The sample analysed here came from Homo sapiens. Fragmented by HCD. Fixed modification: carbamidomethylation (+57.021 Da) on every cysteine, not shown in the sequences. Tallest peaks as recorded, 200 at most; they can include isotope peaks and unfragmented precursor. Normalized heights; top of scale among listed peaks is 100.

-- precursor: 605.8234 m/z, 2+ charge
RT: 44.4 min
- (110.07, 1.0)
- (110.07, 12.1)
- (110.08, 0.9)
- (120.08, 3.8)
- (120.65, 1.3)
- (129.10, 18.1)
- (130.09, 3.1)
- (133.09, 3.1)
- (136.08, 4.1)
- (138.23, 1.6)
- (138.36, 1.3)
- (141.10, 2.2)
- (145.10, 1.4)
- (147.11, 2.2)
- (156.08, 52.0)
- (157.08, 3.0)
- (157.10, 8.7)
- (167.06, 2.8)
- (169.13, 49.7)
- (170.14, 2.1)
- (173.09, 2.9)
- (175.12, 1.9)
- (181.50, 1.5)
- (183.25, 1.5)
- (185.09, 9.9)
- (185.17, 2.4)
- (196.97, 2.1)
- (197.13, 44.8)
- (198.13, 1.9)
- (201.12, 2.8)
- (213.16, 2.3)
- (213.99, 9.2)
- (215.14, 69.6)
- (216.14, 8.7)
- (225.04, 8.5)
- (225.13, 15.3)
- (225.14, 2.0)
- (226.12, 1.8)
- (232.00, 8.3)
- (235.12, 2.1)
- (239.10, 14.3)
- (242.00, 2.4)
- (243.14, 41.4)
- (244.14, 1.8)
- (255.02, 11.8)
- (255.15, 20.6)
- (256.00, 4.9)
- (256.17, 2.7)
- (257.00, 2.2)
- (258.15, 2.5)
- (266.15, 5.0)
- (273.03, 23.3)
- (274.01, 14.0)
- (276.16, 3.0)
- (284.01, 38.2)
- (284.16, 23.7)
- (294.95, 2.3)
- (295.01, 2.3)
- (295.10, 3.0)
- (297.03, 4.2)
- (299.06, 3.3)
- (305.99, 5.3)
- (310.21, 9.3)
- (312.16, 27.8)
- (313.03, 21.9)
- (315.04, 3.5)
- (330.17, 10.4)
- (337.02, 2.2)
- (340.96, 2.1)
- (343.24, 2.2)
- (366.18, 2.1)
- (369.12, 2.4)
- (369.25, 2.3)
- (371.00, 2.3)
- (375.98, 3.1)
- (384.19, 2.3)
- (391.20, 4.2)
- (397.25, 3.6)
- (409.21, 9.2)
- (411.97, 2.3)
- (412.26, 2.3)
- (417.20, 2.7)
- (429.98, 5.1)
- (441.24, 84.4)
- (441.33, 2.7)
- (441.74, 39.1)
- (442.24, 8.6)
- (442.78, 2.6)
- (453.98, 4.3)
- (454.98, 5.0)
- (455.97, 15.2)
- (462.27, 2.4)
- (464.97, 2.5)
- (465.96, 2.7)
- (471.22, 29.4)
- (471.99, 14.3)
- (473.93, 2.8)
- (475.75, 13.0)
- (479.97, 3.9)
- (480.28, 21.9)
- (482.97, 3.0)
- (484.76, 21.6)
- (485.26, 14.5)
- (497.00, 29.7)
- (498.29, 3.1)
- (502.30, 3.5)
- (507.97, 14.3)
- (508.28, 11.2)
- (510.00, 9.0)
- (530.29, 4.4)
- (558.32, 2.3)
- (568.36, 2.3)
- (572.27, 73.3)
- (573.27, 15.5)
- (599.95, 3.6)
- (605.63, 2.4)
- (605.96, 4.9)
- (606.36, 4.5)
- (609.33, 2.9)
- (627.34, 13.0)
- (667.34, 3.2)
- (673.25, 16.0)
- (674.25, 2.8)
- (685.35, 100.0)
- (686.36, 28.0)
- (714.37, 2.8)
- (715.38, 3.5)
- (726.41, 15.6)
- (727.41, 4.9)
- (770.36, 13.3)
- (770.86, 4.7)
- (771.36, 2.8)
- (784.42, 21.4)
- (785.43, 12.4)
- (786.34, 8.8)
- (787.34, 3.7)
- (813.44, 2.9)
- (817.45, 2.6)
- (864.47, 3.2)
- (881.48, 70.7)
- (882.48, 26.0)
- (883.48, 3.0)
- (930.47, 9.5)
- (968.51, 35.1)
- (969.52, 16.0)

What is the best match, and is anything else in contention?
- ELSPVLTSEVH [confident]

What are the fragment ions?
  685.35 y6
  441.24 y8++
  572.27 y5
  881.48 y8
  215.14 a2
  156.08 y1
  169.13 internal-PV-CO
  197.13 internal-PV
  243.14 b2
  441.74 y8++ M+1
  968.51 y9
  471.22 y4
  686.36 y6 M+1
  312.16 b3-H2O
  882.48 y8 M+1
  284.16 internal-SPV
  484.76 y9++
  784.42 y7
  255.15 y2
  969.52 y9 M+1
  573.27 y5 M+1
  225.13 b2-H2O
  485.26 y9++ M+1
  475.75 y9-H2O++
  627.34 internal-PVLTSE
  785.43 y7 M+1
  110.07 imm. H
  508.28 b5-H2O
  330.17 b3
  185.09 internal-SP
  310.21 internal-PVL
  409.21 b4-H2O
  157.10 internal-SP-CO
  216.14 a2 M+1
  442.24 y8++ M+2
  266.15 internal-SPV-H2O
  397.25 internal-LSPV
  667.34 y6-H2O
  498.29 internal-PVLTS
  157.08 y1 M+1
  883.48 y8 M+2
  201.12 internal-LS
  417.20 internal-TSEV
  185.17 internal-VL-CO
  213.16 internal-VL
  384.19 y3
  366.18 y3-H2O
  170.14 internal-PV-CO M+1
  198.13 internal-PV M+1
  244.14 b2 M+1

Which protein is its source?
Integrator complex subunit 13 (INTS13, Q9NVM9), residues 225 to 235.

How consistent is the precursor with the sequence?
The m/z calculates to 605.8193, so the error is +6.7 ppm.

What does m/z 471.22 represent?
At m/z 471.22: y4, corresponding to the last 4 residues (SEVH), charge 1+.